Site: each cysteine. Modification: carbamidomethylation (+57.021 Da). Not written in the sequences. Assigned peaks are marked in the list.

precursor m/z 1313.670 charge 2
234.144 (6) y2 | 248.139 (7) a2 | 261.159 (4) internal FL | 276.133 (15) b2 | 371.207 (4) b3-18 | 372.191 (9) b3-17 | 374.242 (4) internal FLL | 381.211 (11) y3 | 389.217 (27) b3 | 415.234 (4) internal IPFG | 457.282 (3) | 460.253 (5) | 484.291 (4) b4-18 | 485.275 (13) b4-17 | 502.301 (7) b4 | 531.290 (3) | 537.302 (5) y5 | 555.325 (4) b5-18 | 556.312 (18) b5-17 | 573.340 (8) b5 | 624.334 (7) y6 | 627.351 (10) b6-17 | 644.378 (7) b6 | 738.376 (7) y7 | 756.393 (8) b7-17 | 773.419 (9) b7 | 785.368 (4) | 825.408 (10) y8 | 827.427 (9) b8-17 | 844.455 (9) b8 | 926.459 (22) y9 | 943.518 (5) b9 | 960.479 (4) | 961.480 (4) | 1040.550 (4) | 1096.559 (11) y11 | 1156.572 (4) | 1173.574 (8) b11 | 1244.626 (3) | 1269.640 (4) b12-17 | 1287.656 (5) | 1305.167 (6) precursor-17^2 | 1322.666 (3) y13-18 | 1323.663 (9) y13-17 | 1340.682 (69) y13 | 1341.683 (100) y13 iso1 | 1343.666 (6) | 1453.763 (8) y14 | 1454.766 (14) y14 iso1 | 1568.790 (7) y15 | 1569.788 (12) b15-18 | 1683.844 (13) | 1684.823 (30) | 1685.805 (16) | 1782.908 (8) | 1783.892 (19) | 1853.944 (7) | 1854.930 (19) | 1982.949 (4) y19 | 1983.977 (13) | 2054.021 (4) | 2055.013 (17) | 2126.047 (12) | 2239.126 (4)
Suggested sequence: QFLLAAEAVDDIPFGITSNSGVFSK
Conf.: 0.99
Elemental formula: C120H184N28O38
Monoisotopic mass: 2625.3326 Da
Share of listed intensity explained: 71%
Bond coverage: 19 of 24
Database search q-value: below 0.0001
Neutral mass: 2625.325 Da

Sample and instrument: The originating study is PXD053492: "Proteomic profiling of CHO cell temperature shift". Taxonomy: Cricetulus griseus. Experimental condition: strain: CHO-K1 (monoclonal antibody producing); material: cells; medium: SFM-II; treatment: temperature shift to 31 °C. The proteins underwent trypsin digestion. Instrument: Orbitrap Eclipse; fragmentation: HCD.